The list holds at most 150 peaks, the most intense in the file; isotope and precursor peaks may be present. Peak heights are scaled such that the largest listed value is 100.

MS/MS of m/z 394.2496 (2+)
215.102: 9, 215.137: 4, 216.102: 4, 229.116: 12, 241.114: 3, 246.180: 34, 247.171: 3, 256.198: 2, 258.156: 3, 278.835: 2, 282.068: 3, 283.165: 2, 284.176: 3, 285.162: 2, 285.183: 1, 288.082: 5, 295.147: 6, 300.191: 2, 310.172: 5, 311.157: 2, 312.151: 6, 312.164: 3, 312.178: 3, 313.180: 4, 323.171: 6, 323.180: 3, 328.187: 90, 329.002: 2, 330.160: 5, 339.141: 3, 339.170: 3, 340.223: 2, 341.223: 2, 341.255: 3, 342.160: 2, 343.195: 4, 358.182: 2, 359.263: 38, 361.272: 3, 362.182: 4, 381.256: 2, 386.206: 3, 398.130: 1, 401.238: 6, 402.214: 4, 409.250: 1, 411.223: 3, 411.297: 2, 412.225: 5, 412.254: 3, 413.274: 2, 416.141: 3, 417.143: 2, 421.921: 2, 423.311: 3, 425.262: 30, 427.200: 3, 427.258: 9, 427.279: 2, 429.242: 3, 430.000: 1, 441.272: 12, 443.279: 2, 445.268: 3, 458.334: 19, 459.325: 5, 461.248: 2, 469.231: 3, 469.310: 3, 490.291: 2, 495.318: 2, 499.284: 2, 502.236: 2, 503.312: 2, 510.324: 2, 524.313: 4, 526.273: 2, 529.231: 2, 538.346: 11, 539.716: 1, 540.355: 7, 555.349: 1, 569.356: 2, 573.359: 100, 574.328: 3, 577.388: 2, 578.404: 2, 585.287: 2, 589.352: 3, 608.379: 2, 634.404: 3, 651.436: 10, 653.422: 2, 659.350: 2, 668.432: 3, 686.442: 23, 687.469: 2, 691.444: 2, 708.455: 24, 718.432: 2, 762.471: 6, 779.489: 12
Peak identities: 215.14 is b(2) | 246.18 is y(2) | 312.15 is b(3)-H2O | 328.19 is internal IDV | 330.16 is b(3) | 341.26 is y(3)-H2O | 359.26 is y(3) | 411.22 is b(4)-H2O | 441.27 is internal IDVL | 458.33 is y(4) | 524.31 is b(5)-H2O | 555.35 is y(5)-H2O | 573.36 is y(5) | 668.43 is y(6)-H2O | 686.44 is y(6)
Putative peptide: TIDVLVK (0.99)
Bond coverage: 5 of 6 | Source protein: Protein translocase subunit SecA (secA, B8H392) | Order not shown by the fragments: V6-K7

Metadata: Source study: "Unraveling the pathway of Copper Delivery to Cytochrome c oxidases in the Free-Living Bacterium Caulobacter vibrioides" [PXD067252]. Organism: Caulobacter vibrioides NA1000. Sample details: strain: NA1000; material: whole cells. Proteins were proteolysed with trypsin. Measured on timsTOF Pro.